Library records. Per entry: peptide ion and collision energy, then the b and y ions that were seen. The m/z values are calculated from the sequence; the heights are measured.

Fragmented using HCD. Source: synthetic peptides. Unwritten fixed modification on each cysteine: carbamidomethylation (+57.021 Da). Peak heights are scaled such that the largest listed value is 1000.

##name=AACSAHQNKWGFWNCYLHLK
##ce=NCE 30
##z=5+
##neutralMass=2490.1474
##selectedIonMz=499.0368
#Product m/z;Height;Ion
143.0815;730;b2
147.1128;500;y1
260.1969;598;y2
337.2052;177;y5++
397.2558;779;y3
417.2206;148;y6++
510.3398;1000;y4
567.2817;207;y8++
606.2723;174;b11++
669.3266;202;y10++
673.4032;767;y5
677.6650;193;y15+++
679.8066;208;b12++
730.3548;324;y17+++
762.3663;151;y11++
783.6983;246;y18+++
833.4338;642;y6
947.4645;438;y14++
947.4767;438;y7
$$$$

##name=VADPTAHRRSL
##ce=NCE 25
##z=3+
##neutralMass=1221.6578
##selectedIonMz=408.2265
#Product m/z;Height;Ion
171.1128;107;b2
286.1397;37;b3
370.2197;4;y6++
420.7436;12;y7++
469.2700;1000;y8++
526.7834;647;y9++
562.3020;849;y10++
$$$$

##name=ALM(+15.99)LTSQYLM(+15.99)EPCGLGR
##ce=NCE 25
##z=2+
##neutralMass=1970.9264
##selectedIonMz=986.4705
#Product m/z;Height;Ion
175.1190;70;y1
185.1284;37;b2
232.1404;394;y2
332.1638;458;b3
345.2245;50;y3
402.2459;111;y4
445.2479;159;b4
546.2956;287;b5
562.2766;56;y5
633.3276;45;b6
659.3293;1000;y6
761.3862;125;b7
764.3502;16;y13++
788.3719;436;y7
820.8922;30;y14++
894.4099;146;y15++
924.4495;213;b8
935.4073;476;y8
950.9519;18;y16++
1037.5336;141;b9
1048.4915;501;y9
1184.5690;113;b10
1211.5547;534;y10
1313.6116;183;b11
1339.6133;252;y11
1426.6454;582;y12
1527.6930;348;y13
1570.6949;15;b13
1640.7771;149;y14
1740.8005;52;b15
$$$$

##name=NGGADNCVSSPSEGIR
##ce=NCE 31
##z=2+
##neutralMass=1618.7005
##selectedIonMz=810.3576
#Product m/z;Height;Ion
172.0717;124;b2
175.1190;77;y1
229.0931;191;b3
288.2030;12;y2
300.1302;65;b4
345.2245;155;y3
415.1572;73;b5
474.2671;26;y4
529.2001;43;b6
561.2991;34;y5
658.3519;495;y6
689.2308;36;b7
745.3839;335;y7
788.2992;12;b8
832.4159;1000;y8
931.4843;408;y9
1091.5150;254;y10
1205.5579;191;y11
1320.5848;207;y12
1391.6219;47;y13
1448.6434;24;y14
1505.6649;7;y15
$$$$

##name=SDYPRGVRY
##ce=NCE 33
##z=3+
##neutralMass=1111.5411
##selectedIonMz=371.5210
#Product m/z;Height;Ion
182.0812;43;y1
203.0663;57;b2
325.6903;21;y5++
338.1823;12;y2
374.2166;1000;y6++
437.2507;6;y3
455.7483;647;y7++
494.2722;95;y4
513.2618;208;y8++
747.4260;7;y6
$$$$

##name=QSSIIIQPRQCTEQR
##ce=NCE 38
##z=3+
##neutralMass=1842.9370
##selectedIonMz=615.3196
#Product m/z;Height;Ion
175.1190;317;y1
216.0979;123;b2
303.1299;37;b3
303.1775;530;y2
432.2201;15;y3
533.2678;43;y4
537.7591;381;y8++
601.7884;298;y9++
658.3304;877;y10++
693.2985;58;y5
714.8724;1000;y11++
771.4145;247;y12++
814.9305;565;y13++
821.3571;107;y6
858.4465;242;y14++
$$$$

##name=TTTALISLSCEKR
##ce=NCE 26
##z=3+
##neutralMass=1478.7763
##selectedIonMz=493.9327
#Product m/z;Height;Ion
203.1026;227;b2
303.2139;34;y2
340.1632;10;y5++
375.1874;16;b4
396.7053;36;y6++
440.2213;148;y7++
488.2715;54;b5
496.7633;257;y8++
553.3054;265;y9++
588.8239;282;y10++
592.2872;35;y4
639.3477;1000;y11++
679.3192;137;y5
689.8716;124;y12++
792.4033;57;y6
879.4353;276;y7
992.5193;81;y8
$$$$

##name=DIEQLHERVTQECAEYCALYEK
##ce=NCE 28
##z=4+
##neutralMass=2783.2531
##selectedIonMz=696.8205
#Product m/z;Height;Ion
147.1128;154;y1
229.1183;104;b2
276.1554;142;y2
392.1889;152;y6++
439.2187;344;y3
473.7206;182;y7++
493.5793;84;b12+++
511.2567;62;b8++
538.2419;39;y8++
552.3028;258;y4
611.3148;56;b10++
623.3399;574;y5
675.3441;284;b11++
739.8654;580;b12++
783.3705;708;y6
819.8807;467;b13++
855.3992;522;b14++
919.9205;1000;b15++
946.4339;612;y7
1001.4521;179;b16++
1075.4764;175;y8
1116.9861;59;b18++
1146.5135;101;y9
$$$$

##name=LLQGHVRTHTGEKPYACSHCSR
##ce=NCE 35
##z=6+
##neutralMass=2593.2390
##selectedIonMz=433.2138
#Product m/z;Height;Ion
175.1190;493;y1
262.1510;368;y2
280.1239;277;y4++
379.8237;374;y9+++
403.6552;333;y6++
422.1816;1000;y3
439.1738;747;y7++
520.7054;660;y8++
559.2405;545;y4
569.2319;963;y9++
646.2726;629;y5
806.3032;395;y6
877.3403;608;y7
1040.4037;168;y8
1137.4564;196;y9
$$$$

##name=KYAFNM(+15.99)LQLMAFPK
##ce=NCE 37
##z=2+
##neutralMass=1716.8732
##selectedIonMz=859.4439
#Product m/z;Height;Ion
147.1128;324;y1
244.1656;1000;y2
363.2027;83;b3
391.2340;170;y3
462.2711;46;y4
510.2711;45;b4
563.2917;28;b9++
593.3116;49;y5
706.3956;40;y6
834.4542;32;y7
884.4335;91;b7
947.5383;36;y8
1012.4921;39;b8
1125.5762;88;b9
$$$$

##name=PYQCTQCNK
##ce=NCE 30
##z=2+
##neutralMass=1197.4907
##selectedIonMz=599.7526
#Product m/z;Height;Ion
147.1128;991;y1
261.1234;606;b2
389.1819;1000;b3
650.2927;623;y5
938.3818;1000;y7
$$$$